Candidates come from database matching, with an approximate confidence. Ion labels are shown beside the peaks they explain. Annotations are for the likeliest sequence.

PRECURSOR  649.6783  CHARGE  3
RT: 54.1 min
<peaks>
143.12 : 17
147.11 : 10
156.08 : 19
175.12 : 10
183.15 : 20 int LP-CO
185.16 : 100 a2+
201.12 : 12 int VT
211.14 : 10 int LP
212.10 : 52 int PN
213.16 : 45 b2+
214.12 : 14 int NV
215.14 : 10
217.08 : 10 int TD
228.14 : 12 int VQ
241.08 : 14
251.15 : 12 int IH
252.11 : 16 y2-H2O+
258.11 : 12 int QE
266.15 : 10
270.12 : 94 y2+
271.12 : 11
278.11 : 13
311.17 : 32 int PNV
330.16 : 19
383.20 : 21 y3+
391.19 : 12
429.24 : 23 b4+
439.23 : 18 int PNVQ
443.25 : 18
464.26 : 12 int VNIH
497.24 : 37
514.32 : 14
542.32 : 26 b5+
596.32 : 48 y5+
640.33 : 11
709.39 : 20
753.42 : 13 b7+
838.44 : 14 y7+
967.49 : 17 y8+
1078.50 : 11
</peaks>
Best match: LVTDLPNVQEEIVNIHN
Chance of being right: 99%
Lower-ranked matches: none
Molecular formula: C85H139N23O29 | Theoretical neutral mass: 1946.0109 Da | Mass error: +1.1 ppm | Intensity explained: 71% | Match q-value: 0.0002 | Protein match: Cysteine-rich secretory protein 1 (CRISP1, P54107) | Protein positions: 33-49 | Species: Homo sapiens | Termini: one end was not made by the enzyme | Residues whose order the peaks leave open: L1-V2, T3-D4, P6-N7, V8-Q9, E11-I12, V13-N14, H16-N17

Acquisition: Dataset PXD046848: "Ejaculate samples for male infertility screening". organism=Homo sapiens. Experimental condition: material: seminal plasma; clinical group: healthy normozoospermic fertile. Proteins were cut into peptides with trypsin. The spectra were recorded on Q Exactive HF.